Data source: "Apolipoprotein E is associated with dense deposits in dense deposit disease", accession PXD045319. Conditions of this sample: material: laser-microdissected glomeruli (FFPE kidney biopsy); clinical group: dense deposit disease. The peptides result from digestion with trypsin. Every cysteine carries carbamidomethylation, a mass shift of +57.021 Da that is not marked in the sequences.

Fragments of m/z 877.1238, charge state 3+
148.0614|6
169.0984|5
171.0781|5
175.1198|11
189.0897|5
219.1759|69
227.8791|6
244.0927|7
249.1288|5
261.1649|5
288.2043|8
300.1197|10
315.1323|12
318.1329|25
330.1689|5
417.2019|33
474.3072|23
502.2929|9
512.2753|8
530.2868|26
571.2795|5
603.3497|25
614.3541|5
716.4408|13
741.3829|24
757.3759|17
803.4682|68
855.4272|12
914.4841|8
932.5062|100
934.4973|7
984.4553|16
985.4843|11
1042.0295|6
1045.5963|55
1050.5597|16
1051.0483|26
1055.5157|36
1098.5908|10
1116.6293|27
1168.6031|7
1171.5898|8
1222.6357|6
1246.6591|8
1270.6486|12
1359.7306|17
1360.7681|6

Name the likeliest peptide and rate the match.
  STEVLPEKTDAVNEALESLESVLR, probability 0.99

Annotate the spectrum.
171.08 (b2-H2O); 175.12 (y1); 189.09 (b2); 244.09 (int. NE); 288.20 (y2); 300.12 (b3-H2O); 315.13 (int. NEA); 318.13 (b3); 330.17 (int. TEV); 417.20 (b4); 474.31 (y4); 502.29 (a5); 512.28 (b5-H2O); 530.29 (b5); 571.28 (int. PEKTD); 603.35 (y5); 716.44 (y6); 757.38 (b14²⁺); 803.47 (y7); 914.48 (y8-H2O); 932.51 (y8); 1042.03 (y19-NH3²⁺); 1045.60 (y9); 1050.56 (y19²⁺); 1098.59 (y20-NH3²⁺); 1116.63 (y10); 1171.59 (b11); 1270.65 (b12); 1359.73 (y12)

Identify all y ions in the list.
y1, y2, y4, y5, y6, y7, y8, y9, y10, y12 and y19.

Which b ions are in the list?
b2, b3, b4, b5, b11, b12 and b14.